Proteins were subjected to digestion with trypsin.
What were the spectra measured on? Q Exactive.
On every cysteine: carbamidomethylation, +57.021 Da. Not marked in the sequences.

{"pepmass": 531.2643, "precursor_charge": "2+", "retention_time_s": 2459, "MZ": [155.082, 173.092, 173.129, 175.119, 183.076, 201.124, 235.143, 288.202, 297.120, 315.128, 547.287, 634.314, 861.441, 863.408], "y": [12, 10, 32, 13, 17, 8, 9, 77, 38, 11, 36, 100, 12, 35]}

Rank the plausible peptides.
{"EANLSGSDLR": "99%"}

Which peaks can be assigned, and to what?
173.092 is a(2), 173.129 is int LS-CO, 175.119 is y(1), 183.076 is b(2)-H2O, 201.124 is int LS, 288.202 is y(2), 297.120 is b(3)-H2O, 315.128 is b(3), 547.287 is y(5), 634.314 is y(6), 861.441 is y(8)

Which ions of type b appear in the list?
b3.

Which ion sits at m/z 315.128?
The signal at m/z 315.128 corresponds to b(3), namely the first 3 residues (EAN), charge 1+.